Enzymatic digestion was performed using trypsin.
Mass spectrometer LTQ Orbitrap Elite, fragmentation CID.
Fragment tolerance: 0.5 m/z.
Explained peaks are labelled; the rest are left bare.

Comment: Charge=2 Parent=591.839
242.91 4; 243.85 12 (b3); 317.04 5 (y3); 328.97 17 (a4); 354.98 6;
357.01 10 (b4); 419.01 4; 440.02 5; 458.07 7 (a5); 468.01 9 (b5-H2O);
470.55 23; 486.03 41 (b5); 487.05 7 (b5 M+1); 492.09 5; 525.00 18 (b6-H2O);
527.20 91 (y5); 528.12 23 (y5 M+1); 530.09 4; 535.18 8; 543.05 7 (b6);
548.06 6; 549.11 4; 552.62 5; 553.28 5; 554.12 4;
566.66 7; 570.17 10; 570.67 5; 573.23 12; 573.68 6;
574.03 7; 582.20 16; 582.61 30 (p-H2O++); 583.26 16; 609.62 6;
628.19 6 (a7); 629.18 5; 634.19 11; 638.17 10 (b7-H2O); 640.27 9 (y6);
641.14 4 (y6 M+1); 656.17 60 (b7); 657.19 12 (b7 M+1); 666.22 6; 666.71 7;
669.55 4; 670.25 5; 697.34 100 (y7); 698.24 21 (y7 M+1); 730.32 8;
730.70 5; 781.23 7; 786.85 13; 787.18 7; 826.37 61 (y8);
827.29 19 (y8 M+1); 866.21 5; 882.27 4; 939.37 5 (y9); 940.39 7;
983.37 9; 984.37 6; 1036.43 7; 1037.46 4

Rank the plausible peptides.
AGDLEGIPLGIK, secure, 99%

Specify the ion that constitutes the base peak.
The ion y7 accounts for m/z 697.34: the last 7 residues (GIPLGIK), charge 1+.

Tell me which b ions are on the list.
b3, b4, b5, b6 and b7.

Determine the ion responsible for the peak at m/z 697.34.
The signal at m/z 697.34 corresponds to y7, namely the last 7 residues (GIPLGIK), charge 1+.